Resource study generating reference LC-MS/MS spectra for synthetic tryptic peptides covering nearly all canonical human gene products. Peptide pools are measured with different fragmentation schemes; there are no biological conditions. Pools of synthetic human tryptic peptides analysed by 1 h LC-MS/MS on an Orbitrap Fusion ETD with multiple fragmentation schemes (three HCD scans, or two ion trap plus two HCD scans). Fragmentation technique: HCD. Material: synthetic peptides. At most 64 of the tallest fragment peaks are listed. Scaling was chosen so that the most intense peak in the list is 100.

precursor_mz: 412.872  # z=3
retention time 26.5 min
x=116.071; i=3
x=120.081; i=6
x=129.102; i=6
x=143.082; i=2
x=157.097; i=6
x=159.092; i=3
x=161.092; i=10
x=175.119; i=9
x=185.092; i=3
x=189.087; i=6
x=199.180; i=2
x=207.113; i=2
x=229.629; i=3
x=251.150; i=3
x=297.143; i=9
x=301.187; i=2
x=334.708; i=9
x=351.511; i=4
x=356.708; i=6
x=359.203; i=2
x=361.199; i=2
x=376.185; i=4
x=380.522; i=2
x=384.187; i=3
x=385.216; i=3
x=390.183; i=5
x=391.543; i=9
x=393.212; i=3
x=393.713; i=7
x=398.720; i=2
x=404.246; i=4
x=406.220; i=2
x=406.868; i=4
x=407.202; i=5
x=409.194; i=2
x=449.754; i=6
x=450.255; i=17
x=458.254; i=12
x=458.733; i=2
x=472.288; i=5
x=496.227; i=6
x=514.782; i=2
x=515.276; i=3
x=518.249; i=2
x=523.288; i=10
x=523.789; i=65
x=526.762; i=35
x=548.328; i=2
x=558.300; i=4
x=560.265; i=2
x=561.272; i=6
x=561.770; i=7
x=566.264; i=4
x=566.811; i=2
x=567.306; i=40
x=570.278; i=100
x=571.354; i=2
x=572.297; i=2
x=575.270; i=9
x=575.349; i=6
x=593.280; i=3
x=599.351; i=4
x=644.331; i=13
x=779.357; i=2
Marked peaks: 175.119 (y1 +R), 361.199 (y2 +W), 458.254 (y3 +P), 229.629 (y3(2+)), 644.331 (y4 +W), 526.762 (y7(2+) +HRD), 351.511 (y7(3+)), 570.278 (y8(2+) +S), 380.522 (y8(3+)), 185.092 (b2 +PS), 593.280 (b5 +HRD), 297.143 (b5(2+)), 779.357 (b6 +W), 390.183 (b6(2+)), 518.249 (y7-NH3(2+)), 561.272 (y8-H2O(2+)), 561.770 (y8-NH3(2+)), 575.270 (b5-H2O), 157.097 (a2), 406.868 (prec-H2O(3+)), 409.194 (internal HRD), 496.227 (internal SHRD), 159.092 (immonium W), 407.202 (prec-H2O(3+) iso1)
Possible peptides:
1. PSHRDWPWR [0.99]
Modifications: none
Bonds covered: 6 of 8
Residues the ladder does not order: H3-D5